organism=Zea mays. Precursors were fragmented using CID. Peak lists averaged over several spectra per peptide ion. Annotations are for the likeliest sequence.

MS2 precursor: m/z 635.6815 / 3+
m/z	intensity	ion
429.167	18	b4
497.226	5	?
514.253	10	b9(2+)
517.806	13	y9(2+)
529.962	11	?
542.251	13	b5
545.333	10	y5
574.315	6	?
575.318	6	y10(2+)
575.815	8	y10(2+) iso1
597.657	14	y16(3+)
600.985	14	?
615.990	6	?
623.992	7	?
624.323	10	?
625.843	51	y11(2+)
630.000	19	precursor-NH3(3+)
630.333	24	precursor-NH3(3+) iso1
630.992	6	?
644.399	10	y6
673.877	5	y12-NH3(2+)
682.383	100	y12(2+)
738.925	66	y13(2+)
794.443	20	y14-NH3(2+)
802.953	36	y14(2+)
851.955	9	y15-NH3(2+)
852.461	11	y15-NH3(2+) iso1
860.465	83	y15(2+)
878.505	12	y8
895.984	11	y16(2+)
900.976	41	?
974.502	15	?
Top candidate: NADQLLTDRPHVSALVR
Confidence in the match: almost certain
PTMs: none; Calculated mass: 1904.0228 Da; Bond coverage: 11 of 16; Order not shown by the fragments: P10-H11, S13-R17